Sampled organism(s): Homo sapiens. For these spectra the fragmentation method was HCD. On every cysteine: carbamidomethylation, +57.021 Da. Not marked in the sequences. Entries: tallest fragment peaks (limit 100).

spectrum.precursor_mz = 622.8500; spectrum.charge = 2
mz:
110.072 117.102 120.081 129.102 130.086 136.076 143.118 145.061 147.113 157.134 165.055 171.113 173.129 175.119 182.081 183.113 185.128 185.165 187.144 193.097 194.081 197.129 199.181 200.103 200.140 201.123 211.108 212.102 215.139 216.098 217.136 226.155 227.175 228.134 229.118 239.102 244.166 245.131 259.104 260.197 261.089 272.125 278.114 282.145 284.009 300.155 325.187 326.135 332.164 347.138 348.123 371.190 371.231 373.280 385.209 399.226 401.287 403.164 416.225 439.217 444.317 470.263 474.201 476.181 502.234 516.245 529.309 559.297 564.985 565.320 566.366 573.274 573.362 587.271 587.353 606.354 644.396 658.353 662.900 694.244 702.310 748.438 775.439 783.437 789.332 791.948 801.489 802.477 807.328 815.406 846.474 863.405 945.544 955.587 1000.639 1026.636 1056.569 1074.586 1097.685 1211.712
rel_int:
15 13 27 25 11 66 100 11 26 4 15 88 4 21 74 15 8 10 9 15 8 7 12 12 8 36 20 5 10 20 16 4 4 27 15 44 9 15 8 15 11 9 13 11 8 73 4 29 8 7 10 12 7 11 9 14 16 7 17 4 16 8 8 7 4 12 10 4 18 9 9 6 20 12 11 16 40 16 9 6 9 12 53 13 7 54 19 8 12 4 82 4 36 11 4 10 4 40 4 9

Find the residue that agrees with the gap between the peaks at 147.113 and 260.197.
With a residue mass of 113.084, leucine or isoleucine (L/I) matches the gap of 113.084.

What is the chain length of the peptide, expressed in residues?
Residue count: 12.

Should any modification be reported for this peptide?
Negative.

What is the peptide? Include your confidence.
AVEVAMAEALIK
Probability correct: 0.99

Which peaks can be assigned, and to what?
a2+ = 143.12, b2+ = 171.11, y8+ = 846.47, b3+ = 300.16, y7+ = 775.44, y6+ = 644.40, y10+ = 1074.59, y9+ = 945.54, y1+ = 147.11, y1-H2O+ = 129.10, y5+ = 573.36, y4+ = 444.32, y2+ = 260.20, b4+ = 399.23, y3+ = 373.28, b3-H2O+ = 282.15, y1-NH3+ = 130.09, int(AEA) = 272.13, int(AEAL) = 385.21, b5+ = 470.26, int(AMAE) = 403.16, a4+ = 371.23, y10-H2O+ = 1056.57

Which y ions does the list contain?
y1, y2, y3, y4, y5, y6, y7, y8, y9 and y10.

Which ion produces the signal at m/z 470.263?
The annotation at m/z 470.263 is b5+, which stands for the first 5 residues (AVEVA), charge 1+.

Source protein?
T-complex protein 1 subunit zeta (CCT6A, P40227), residues 413 to 424.